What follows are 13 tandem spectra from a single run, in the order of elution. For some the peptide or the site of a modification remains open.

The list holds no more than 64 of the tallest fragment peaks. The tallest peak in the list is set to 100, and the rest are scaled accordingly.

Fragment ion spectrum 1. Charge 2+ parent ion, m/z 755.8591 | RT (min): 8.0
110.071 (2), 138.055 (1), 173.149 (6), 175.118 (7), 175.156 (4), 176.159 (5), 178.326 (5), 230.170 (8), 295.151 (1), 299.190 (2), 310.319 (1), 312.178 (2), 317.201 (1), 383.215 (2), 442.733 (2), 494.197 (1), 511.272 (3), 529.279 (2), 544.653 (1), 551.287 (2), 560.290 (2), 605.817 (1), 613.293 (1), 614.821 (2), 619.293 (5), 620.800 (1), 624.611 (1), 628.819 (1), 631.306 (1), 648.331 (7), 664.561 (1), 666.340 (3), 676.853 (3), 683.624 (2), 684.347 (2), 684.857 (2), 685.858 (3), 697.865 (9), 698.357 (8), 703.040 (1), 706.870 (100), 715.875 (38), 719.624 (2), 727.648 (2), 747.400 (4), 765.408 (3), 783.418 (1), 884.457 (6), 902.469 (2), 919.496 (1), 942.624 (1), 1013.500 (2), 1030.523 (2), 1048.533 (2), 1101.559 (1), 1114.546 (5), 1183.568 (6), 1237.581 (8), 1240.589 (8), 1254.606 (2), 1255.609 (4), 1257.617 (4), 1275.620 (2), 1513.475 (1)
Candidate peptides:
  [TMT6plex]-S[Phospho]TEHVHQAHR: 95%
  [TMT6plex]-ST[Phospho]EHVHQAHR: 5%
Too few site-determining ions to place the modification firmly.
Mods: a TMT 6/10/11-plex tag on the N-terminus and phosphorylation on S1
Monoisotopic mass: 1509.7041 Da
Species: Mus musculus
Precursor neutral mass: 1509.704 Da
Cleavage: one end was not made by the enzyme
Peak labels for the first candidate:
* 110.071 = imm H
* 175.118 = y1
* 230.170 = whole tag
* 295.151 = y2-NH3
* 312.178 = y2
* 383.215 = y3
* 442.733 = y7++
* 511.272 = y4
* 529.279 = b3-H3PO4
* 551.287 = b8-H3PO4++
* 631.306 = y5-NH3
* 648.331 = y5
* 666.340 = b4-H3PO4
* 706.870 = parent-H3PO4++
* 747.400 = y6
* 765.408 = b5-H3PO4
* 884.457 = y7
* 902.469 = b6-H3PO4
* 1013.500 = y8
* 1030.523 = b7-H3PO4
* 1101.559 = b8-H3PO4
* 1114.546 = y9

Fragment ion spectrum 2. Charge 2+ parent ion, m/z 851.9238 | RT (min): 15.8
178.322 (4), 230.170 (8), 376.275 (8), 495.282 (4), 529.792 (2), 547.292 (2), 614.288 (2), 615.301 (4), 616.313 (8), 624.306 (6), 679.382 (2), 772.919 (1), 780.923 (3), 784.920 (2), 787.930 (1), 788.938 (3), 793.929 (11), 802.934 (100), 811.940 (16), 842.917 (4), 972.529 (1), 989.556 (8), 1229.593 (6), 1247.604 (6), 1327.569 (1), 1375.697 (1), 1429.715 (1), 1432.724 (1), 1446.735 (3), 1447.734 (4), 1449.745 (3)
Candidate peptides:
  [TMT6plex]-STES[Phospho]PGRTSDK[TMT6plex]: 75%
Precursor neutral mass: 1701.833 Da
Peak labels:
* 230.170 = whole tag
* 376.275 = y1
* 495.282 = y7++
* 529.792 = y8-H3PO4++
* 547.292 = b3
* 614.288 = int. PGRTSD
* 615.301 = b10-H3PO4++
* 616.313 = b4-H3PO4
* 679.382 = y4
* 802.934 = parent-H3PO4++
* 842.917 = parent-H2O++
* 972.529 = y7-NH3
* 989.556 = y7
* 1229.593 = b10-H3PO4
* 1327.569 = b10

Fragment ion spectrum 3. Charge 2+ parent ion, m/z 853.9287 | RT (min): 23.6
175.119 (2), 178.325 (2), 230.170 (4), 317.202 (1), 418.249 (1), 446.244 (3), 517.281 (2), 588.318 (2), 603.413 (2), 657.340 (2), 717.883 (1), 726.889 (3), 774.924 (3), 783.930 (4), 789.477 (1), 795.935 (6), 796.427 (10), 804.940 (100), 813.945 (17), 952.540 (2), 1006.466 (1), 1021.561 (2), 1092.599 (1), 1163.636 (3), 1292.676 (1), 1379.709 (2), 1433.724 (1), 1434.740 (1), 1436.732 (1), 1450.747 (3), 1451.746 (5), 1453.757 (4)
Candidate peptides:
  [TMT6plex]-S[Phospho]Q[Deamidated]AASYGEAK[TMT6plex]R: 75%
Precursor neutral mass: 1705.843 Da
Peak labels:
* 175.119 = y1
* 230.170 = whole tag
* 603.413 = y3
* 657.340 = b5-H3PO4
* 717.883 = b10-H3PO4++
* 789.477 = y5
* 804.940 = parent-H3PO4++
* 952.540 = y6
* 1006.466 = b8-H3PO4
* 1021.561 = y7-H2O
* 1092.599 = y8-H2O
* 1163.636 = y9-H2O
* 1292.676 = y10-H2O
* 1434.740 = b10-H3PO4

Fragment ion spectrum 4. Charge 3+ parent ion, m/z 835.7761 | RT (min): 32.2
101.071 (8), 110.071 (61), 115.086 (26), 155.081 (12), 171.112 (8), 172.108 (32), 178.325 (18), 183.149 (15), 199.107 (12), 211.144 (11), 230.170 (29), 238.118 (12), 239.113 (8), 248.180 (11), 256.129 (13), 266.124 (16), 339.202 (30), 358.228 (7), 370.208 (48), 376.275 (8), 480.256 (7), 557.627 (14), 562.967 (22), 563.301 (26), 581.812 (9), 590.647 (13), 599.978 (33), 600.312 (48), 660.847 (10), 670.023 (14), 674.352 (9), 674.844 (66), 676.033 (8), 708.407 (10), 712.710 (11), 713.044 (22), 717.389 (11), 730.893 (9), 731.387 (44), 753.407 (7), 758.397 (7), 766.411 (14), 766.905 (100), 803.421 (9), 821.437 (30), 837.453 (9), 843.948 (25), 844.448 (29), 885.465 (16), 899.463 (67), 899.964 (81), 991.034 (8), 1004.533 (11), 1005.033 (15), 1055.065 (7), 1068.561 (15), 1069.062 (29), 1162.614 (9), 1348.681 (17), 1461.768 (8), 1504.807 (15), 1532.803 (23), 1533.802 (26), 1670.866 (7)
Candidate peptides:
  [TMT6plex]-QGHREPVQGEIAHQPLQPTGP: 70%
Precursor neutral mass: 2504.306 Da
Peak labels:
* 101.071 = imm Q
* 110.071 = imm H
* 155.081 = y2-H2O
* 230.170 = whole tag
* 256.129 = y3-H2O
* 358.228 = b1
* 674.352 = b10++
* 708.407 = b4
* 730.893 = b11++
* 766.411 = b12++
* 837.453 = b5
* 899.463 = y17++
* 899.964 = y17++ 13C

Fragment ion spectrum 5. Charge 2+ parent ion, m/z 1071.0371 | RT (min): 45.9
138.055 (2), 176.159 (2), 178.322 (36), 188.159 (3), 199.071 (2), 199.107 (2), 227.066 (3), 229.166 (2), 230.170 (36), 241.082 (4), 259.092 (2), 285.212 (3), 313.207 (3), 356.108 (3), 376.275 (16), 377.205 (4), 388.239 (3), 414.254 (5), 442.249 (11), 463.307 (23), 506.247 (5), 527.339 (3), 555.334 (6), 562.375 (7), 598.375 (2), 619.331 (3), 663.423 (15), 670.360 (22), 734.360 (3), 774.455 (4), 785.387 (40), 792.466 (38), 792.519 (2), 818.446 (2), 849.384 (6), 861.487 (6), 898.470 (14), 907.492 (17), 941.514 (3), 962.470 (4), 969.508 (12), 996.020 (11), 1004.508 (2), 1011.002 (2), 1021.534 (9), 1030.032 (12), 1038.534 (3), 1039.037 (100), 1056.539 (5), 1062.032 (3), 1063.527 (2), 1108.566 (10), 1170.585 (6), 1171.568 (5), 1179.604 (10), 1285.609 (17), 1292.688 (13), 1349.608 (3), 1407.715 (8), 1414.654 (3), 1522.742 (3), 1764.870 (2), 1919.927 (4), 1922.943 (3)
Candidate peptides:
  [TMT6plex]-M[Oxidation]EIDDLASNDETVSK[TMT6plex]: 75%
Precursor neutral mass: 2140.060 Da
Peak labels:
* 230.170 = whole tag
* 376.275 = y1
* 377.205 = b1
* 442.249 = b2-CH4SO
* 463.307 = y2
* 506.247 = b2
* 555.334 = b3-CH4SO
* 562.375 = y3
* 619.331 = b3
* 663.423 = y4
* 670.360 = b4-CH4SO
* 734.360 = b4
* 774.455 = y5-H2O
* 785.387 = b5-CH4SO
* 792.466 = y5
* 849.384 = b5
* 898.470 = b6-CH4SO
* 907.492 = y6
* 962.470 = b6
* 969.508 = b7-CH4SO
* 1004.508 = y7-NH3
* 1021.534 = y7
* 1039.037 = parent-CH4SO++
* 1056.539 = b8-CH4SO
* 1062.032 = parent-H2O++
* 1108.566 = y8
* 1170.585 = b9-CH4SO
* 1179.604 = y9
* 1285.609 = b10-CH4SO
* 1292.688 = y10
* 1349.608 = b10
* 1407.715 = y11
* 1414.654 = b11-CH4SO
* 1522.742 = y12
* 1764.870 = y14

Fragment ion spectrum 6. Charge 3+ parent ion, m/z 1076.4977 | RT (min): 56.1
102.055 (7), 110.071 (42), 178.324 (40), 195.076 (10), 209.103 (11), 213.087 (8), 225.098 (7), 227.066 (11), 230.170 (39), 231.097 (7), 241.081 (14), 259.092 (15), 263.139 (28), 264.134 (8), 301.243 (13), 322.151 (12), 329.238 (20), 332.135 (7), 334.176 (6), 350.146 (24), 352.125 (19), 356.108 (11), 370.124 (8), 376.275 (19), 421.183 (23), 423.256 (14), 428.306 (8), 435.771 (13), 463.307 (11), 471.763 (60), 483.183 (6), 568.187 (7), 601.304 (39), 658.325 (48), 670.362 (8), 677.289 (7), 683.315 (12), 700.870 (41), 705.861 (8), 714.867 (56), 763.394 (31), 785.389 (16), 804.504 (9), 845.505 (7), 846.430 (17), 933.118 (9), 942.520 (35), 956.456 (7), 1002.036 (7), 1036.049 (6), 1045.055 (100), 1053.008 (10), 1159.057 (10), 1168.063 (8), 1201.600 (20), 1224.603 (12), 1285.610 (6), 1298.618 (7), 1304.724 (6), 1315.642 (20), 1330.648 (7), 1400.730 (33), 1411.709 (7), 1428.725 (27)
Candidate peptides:
  [TMT6plex]-VVGGREN[Deamidated]GS[Phospho]DNLPPSPGSGDQTLPDHAPF: 50%
Precursor neutral mass: 3226.471 Da
Peak labels:
* 102.055 = imm E
* 110.071 = imm H
* 230.170 = whole tag
* 263.139 = y2
* 301.243 = a1
* 329.238 = b1
* 334.176 = y3
* 350.146 = int. PDH
* 421.183 = int. PDHA
* 428.306 = b2
* 471.763 = b7++
* 683.315 = y6
* 705.861 = b12-H3PO4++
* 846.430 = b15-H3PO4++
* 942.520 = b7
* 1053.008 = b20-H3PO4++

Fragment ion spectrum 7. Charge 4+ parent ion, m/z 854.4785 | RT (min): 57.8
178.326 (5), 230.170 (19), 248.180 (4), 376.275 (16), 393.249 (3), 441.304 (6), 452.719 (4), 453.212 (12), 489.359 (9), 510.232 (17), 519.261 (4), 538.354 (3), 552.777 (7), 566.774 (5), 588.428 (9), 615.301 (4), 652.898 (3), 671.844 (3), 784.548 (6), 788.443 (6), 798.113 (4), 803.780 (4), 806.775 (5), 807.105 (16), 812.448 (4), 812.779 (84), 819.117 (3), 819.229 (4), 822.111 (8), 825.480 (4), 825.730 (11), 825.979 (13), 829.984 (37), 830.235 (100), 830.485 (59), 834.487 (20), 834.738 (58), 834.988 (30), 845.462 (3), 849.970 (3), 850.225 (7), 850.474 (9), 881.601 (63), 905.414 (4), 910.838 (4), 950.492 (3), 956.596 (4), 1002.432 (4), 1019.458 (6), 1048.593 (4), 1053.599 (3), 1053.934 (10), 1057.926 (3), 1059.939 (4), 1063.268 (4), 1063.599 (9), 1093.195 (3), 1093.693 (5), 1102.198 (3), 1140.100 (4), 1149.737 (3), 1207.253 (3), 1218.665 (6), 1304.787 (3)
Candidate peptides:
  [TMT6plex]-SSNRDDNLPLTEAVRPK[TMT6plex]T[Phospho]PPVVIK[TMT6plex] selected as M+1: 65%
  [TMT6plex]-SSNRDDNLPLT[Phospho]EAVRPK[TMT6plex]TPPVVIK[TMT6plex] selected as M+1: 10%
Too few site-determining ions to place the modification firmly.
Precursor neutral mass: 3413.885 Da (M+1 peak)
Peak labels for the first candidate:
* 230.170 = whole tag
* 376.275 = y1
* 441.304 = y6++
* 452.719 = b6++
* 489.359 = y2
* 588.428 = y3
* 784.548 = y5
* 849.970 = parent-NH3++++
* 850.225 = parent-NH3++++ 13C
* 850.474 = parent-NH3++++ 13C2
* 881.601 = y6
* 1093.195 = y16-H3PO4++
* 1093.693 = y16-H3PO4++ 13C
* 1149.737 = y17-H3PO4++

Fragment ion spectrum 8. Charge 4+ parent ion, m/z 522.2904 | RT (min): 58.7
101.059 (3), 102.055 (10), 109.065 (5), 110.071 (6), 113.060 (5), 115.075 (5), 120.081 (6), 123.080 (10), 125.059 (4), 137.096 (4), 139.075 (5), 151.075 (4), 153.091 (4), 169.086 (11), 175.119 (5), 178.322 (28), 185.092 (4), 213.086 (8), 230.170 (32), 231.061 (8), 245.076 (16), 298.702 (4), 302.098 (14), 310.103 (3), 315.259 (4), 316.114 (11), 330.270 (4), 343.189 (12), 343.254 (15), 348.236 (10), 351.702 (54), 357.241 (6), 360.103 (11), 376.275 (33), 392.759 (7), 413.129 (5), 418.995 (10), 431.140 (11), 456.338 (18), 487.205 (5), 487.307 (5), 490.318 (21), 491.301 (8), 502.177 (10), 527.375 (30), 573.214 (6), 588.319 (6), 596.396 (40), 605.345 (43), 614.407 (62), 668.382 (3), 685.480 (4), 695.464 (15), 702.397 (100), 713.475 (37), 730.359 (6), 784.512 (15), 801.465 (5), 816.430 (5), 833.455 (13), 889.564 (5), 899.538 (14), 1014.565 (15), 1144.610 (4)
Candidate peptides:
  [TMT6plex]-LIASVADDEAAVPN[Deamidated]NK[TMT6plex]: 75%
  [TMT6plex]-LIASVADDEAAVPNN[Deamidated]K[TMT6plex]: 20%
Too few site-determining ions to place the modification firmly.
Species: Mus musculus
Precursor neutral mass: 2085.132 Da
Peak labels for the first candidate:
* 102.055 = imm E
* 185.092 = int. PN[Deamidated]-CO
* 213.086 = int. PN[Deamidated]
* 230.170 = whole tag
* 231.061 = int. DD
* 245.076 = int. DE
* 302.098 = int. ADD
* 315.259 = a1
* 316.114 = int. DEA
* 343.189 = y4-NH3++
* 343.254 = b1
* 351.702 = y4++
* 360.103 = int. DDE
* 376.275 = y1
* 431.140 = int. ADDE
* 456.338 = b2
* 490.318 = y2
* 527.375 = b3
* 588.319 = y3-NH3
* 596.396 = b4-H2O
* 605.345 = y3
* 614.407 = b4
* 685.480 = a5
* 695.464 = b5-H2O
* 702.397 = y4
* 713.475 = b5
* 784.512 = b6
* 801.465 = y5
* 899.538 = b7
* 1014.565 = b8

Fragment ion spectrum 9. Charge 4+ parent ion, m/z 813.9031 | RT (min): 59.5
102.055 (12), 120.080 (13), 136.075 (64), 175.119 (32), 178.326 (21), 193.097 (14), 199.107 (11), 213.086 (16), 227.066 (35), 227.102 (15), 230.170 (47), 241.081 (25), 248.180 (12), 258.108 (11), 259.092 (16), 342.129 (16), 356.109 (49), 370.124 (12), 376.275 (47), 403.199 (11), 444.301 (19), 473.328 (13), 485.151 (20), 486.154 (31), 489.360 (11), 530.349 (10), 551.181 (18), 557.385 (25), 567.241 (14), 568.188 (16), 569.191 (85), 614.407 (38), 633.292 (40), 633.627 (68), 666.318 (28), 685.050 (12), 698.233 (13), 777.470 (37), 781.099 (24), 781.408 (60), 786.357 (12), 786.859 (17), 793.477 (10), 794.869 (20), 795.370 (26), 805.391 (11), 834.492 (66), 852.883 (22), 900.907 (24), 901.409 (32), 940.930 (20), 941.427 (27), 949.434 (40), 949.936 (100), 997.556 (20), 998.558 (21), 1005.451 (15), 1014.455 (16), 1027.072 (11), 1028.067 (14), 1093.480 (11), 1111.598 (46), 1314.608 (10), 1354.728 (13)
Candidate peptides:
  [TMT6plex]-TLLGYGYNIEPPDQEPSQVDSQSRGDR selected as M+2: 98%
Mods: a TMT 6/10/11-plex tag on the N-terminus
Monoisotopic mass: 3249.5741 Da
Species: Mus musculus
Precursor neutral mass: 3251.583 Da (M+2 peak)
Peak labels:
* 102.055 = imm E
* 136.075 = imm Y
* 175.119 = y1
* 230.170 = whole tag
* 403.199 = y7++
* 444.301 = b2
* 557.385 = b3
* 567.241 = int. PPDQE
* 614.407 = b4
* 633.292 = y17+++
* 633.627 = y17+++ 13C
* 666.318 = y12++
* 777.470 = b5
* 786.357 = y14-NH3++
* 786.859 = y14-NH3++ 13C
* 794.869 = y14++
* 795.370 = y14++ 13C
* 805.391 = y7
* 834.492 = b6
* 900.907 = y16++
* 901.409 = y16++ 13C
* 940.930 = y17-NH3++
* 941.427 = y17-NH3++ 13C
* 949.434 = y17++
* 949.936 = y17++ 13C
* 997.556 = b7
* 998.558 = b7 13C
* 1005.451 = y18-NH3++
* 1111.598 = b8
* 1314.608 = y12-NH3

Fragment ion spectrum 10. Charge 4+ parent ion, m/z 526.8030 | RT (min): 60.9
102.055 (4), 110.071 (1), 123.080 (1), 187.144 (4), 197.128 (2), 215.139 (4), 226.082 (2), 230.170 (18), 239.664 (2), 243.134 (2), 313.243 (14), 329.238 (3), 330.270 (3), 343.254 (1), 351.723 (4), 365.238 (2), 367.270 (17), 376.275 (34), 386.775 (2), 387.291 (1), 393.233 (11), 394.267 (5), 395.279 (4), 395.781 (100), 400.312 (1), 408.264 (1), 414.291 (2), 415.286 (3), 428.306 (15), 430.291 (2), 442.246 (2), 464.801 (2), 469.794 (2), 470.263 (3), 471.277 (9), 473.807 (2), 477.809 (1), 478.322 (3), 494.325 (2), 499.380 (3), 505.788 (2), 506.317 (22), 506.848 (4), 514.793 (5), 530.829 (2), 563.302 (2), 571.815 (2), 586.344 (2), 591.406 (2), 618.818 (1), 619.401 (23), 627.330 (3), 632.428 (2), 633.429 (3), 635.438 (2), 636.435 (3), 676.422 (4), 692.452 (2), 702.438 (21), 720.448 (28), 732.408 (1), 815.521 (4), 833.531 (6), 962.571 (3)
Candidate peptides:
  [TMT6plex]-YILTLENSC[Trioxidation]GK[TMT6plex]K[TMT6plex]: 90%
Mods: a TMT 6/10/11-plex tag on the N-terminus, trioxidation on C9, a TMT 6/10/11-plex tag on K11 and a TMT 6/10/11-plex tag on K12
Monoisotopic mass: 2103.1854 Da
Species: Mus musculus
Precursor neutral mass: 2103.183 Da
Peak labels:
* 102.055 = imm E
* 187.144 = int. LT-CO
* 197.128 = int. LT-H2O
* 215.139 = int. LT
* 230.170 = whole tag
* 243.134 = int. LE
* 365.238 = a1
* 367.270 = y2++
* 376.275 = y1
* 387.291 = int. GK[TMT6plex]-CO
* 393.233 = b1
* 395.781 = y3++
* 415.286 = int. GK[TMT6plex]
* 471.277 = y4++
* 478.322 = a2
* 505.788 = y5-H2O++
* 506.317 = b2
* 514.793 = y5++
* 563.302 = y6-NH3++
* 571.815 = y6++
* 591.406 = a3
* 619.401 = b3
* 627.330 = y7-H2O++
* 692.452 = a4
* 702.438 = b4-H2O
* 720.448 = b4
* 815.521 = b5-H2O
* 833.531 = b5
* 962.571 = b6

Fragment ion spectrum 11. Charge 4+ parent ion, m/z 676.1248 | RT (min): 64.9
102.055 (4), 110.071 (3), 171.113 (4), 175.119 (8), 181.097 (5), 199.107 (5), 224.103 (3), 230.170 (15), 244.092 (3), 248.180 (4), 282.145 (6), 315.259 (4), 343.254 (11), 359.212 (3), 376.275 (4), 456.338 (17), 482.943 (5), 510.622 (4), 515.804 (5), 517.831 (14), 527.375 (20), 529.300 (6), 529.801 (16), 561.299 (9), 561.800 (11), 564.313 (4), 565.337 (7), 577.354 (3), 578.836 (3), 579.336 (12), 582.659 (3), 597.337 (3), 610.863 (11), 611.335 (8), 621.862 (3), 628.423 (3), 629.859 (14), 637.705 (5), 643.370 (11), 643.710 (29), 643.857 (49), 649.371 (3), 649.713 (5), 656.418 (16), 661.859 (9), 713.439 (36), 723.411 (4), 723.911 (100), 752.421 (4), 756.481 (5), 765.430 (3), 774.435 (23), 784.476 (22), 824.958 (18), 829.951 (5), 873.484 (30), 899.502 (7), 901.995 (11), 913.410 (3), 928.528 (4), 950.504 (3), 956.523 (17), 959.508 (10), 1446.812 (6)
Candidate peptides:
  [TMT6plex]-IIAEGAN[Deamidated]GPTTPEADK[TMT6plex]IFLER: 99%
Mods: a TMT 6/10/11-plex tag on the N-terminus, deamidation on N7 and a TMT 6/10/11-plex tag on K16
Monoisotopic mass: 2700.4740 Da
Species: Mus musculus
Precursor neutral mass: 2700.470 Da
Peak labels:
* 102.055 = imm E
* 171.113 = int. PT-CO
* 175.119 = y1
* 181.097 = int. PT-H2O
* 199.107 = int. PT
* 230.170 = whole tag
* 244.092 = int. GAN[Deamidated]
* 315.259 = a1
* 343.254 = b1
* 456.338 = b2
* 482.943 = y10+++
* 517.831 = y6++
* 527.375 = b3
* 564.313 = y4
* 582.659 = y13+++
* 610.863 = y8++
* 628.423 = a4
* 656.418 = b4
* 713.439 = b5
* 723.911 = y10++
* 756.481 = a6
* 765.430 = y11-H2O++
* 774.435 = y11++
* 784.476 = b6
* 824.958 = y12++
* 873.484 = y13++
* 899.502 = b7
* 901.995 = y14++
* 928.528 = a8
* 950.504 = y15-H2O++
* 956.523 = b8
* 959.508 = y15++
* 1446.812 = y10

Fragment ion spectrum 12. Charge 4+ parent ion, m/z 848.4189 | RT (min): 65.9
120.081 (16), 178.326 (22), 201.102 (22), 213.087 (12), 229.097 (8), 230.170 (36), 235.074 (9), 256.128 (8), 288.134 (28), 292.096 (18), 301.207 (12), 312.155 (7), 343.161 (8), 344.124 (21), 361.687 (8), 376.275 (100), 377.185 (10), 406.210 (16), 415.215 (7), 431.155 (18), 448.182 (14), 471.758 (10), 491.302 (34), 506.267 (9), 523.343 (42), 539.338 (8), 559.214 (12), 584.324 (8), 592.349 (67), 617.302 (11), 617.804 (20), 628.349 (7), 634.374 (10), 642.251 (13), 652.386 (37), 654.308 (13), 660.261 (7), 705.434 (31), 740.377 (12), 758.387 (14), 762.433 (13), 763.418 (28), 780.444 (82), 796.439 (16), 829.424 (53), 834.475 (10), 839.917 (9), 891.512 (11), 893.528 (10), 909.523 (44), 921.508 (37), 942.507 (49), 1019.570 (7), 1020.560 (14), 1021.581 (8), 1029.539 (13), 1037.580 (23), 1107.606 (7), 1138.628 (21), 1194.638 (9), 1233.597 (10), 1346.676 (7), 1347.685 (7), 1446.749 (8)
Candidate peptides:
  [TMT6plex]-APGESSAISM[Oxidation]GIVS[Phospho]VSSPDVSSVSELTN[Deamidated]K[TMT6plex]: 90%
Mods: a TMT 6/10/11-plex tag on the N-terminus, oxidation on M10, phosphorylation on S14, deamidation on N28 and a TMT 6/10/11-plex tag on K29
Monoisotopic mass: 3389.6567 Da
Species: Mus musculus
Precursor neutral mass: 3389.646 Da
Peak labels:
* 230.170 = whole tag
* 292.096 = int. SM[Oxidation]G
* 301.207 = b1
* 312.155 = int. PDV
* 376.275 = y1
* 491.302 = y2
* 584.324 = b4
* 592.349 = y3
* 705.434 = y4
* 740.377 = b6-H2O
* 758.387 = b6
* 829.424 = b7
* 834.475 = y5
* 921.508 = y6
* 942.507 = b8
* 1029.539 = b9
* 1107.606 = y8
* 1194.638 = y9
* 1233.597 = b11
* 1346.676 = b12
* 1347.685 = b12 13C

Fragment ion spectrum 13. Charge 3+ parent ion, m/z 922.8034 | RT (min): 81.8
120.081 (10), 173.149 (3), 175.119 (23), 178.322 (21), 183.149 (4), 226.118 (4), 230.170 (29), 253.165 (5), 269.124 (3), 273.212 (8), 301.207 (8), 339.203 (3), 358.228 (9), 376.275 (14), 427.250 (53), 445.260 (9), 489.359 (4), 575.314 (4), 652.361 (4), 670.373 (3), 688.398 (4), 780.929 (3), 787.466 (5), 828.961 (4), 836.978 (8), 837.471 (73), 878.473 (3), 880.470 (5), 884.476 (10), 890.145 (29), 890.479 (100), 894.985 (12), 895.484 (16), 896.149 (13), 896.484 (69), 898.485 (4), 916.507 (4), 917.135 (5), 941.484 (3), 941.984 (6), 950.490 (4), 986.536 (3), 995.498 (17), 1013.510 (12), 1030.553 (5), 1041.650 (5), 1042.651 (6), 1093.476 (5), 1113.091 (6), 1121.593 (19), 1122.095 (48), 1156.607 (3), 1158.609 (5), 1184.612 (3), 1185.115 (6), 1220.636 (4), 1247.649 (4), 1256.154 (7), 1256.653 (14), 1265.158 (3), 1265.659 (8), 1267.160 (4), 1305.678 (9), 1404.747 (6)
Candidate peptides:
  [TMT6plex]-AGSPQLDDIRVFQNEVLGT[Phospho]LQ[Deamidated]R: 50%
  [TMT6plex]-AGS[Phospho]PQLDDIRVFQNEVLGTLQR selected as M+1: 15%
  [TMT6plex]-AGSPQLDDIRVFQN[Deamidated]EVLGT[Phospho]LQR: 10%
Precursor neutral mass: 2765.388 Da
Peak labels for the first candidate:
* 120.081 = imm F
* 175.119 = y1
* 230.170 = whole tag
* 273.212 = a1
* 301.207 = b1
* 339.203 = int. PQL
* 358.228 = b2
* 427.250 = b3-H2O
* 445.260 = b3
* 652.361 = b5-H2O
* 670.373 = b5
* 880.470 = b7-H2O
* 890.145 = parent-H3PO4+++
* 898.485 = b7
* 917.135 = parent-NH3+++
* 941.484 = b15-H2O++
* 941.984 = b15-NH3++
* 950.490 = b15++
* 995.498 = b8-H2O
* 1013.510 = b8
* 1184.612 = y21-H3PO4++
* 1185.115 = y21-H3PO4++ 13C
* 1247.649 = b21-H3PO4++
* 1265.659 = b10-NH3

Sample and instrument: Organism(s): Mus musculus. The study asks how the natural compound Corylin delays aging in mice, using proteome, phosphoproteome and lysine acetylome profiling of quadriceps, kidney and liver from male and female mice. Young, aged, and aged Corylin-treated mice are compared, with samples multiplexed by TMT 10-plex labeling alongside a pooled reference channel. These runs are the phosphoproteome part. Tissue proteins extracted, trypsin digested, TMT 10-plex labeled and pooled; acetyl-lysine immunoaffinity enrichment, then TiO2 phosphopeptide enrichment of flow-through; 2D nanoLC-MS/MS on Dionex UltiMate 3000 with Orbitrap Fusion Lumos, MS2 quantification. Sample details: strain: C57BL/6J; material: quadriceps muscle; extract: TiO2 phosphopeptide enrichment (acetyl-lysine flow-through); sex: female; mixed groups: young, aged, aged + Corylin, pooled reference. Protein cleavage by trypsin. For these measurements the instrument was Orbitrap Fusion Lumos.